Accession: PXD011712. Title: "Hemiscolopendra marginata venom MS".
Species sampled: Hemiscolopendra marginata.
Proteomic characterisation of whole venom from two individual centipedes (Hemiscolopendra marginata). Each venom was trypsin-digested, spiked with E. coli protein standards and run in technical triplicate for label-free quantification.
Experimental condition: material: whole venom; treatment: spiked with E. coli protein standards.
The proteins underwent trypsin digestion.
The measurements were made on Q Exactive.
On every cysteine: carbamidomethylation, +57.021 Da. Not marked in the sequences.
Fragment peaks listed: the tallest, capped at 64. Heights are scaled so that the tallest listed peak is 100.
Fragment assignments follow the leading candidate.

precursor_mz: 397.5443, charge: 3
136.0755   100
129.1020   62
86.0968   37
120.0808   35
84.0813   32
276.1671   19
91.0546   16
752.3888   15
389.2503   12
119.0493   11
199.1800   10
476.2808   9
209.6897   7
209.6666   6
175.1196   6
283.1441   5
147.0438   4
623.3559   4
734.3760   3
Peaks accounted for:
y1: 175.1196
y2: 276.1671
y3: 389.2503
y4: 476.2808
y5: 623.3559
y6: 752.3888
y6-H2O: 734.3760
a2: 283.1441
Imm-K-NH3: 84.0813
Imm-L/I: 86.0968
Imm-F: 120.0808
Imm-Y: 136.0755
Sequences that fit:
1) YFKEFSLTR (confident, 99%)
Chemical formula: C57H83N13O15; Calculated mass: 1189.6132 Da; Intensity explained: 70%; Bonds covered: 6 of 8; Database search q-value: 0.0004; Observed mass: 1189.611 Da